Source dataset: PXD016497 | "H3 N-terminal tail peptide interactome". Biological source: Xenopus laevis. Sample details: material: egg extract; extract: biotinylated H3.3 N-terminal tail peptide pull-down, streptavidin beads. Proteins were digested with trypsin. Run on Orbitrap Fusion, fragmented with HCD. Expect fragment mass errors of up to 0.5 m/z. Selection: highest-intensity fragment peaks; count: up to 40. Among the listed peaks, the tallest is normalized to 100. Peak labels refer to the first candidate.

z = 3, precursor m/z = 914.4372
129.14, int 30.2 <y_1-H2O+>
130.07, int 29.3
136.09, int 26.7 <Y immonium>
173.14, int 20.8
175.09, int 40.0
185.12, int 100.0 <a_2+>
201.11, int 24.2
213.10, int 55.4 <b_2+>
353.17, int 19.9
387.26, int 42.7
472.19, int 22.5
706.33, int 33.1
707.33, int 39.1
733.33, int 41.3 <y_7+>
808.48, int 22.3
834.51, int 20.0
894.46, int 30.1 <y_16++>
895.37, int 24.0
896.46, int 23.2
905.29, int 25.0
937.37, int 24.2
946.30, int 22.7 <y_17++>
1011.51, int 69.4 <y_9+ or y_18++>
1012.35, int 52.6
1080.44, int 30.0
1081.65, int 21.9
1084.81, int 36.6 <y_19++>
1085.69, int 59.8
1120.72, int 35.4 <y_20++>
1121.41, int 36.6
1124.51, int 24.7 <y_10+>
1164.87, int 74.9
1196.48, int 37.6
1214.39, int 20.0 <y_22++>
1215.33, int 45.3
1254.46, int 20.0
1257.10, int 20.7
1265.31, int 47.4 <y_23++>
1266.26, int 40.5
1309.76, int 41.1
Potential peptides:
1) LVTTSAFMCNSPVHEIYDGIGEMVK (very likely)
Modified residues: none
Chemical formula: C120H189N29O38S3
Calculated mass: 2740.2910 Da
Precursor error: -0.5 ppm
Cleavages seen: 8 of 24
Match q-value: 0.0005
Observed mass: 2740.290 Da
Residues the ladder does not order: L1-V2, T4-S5, F7-M8, N10-E15, I16-D18, G19-K25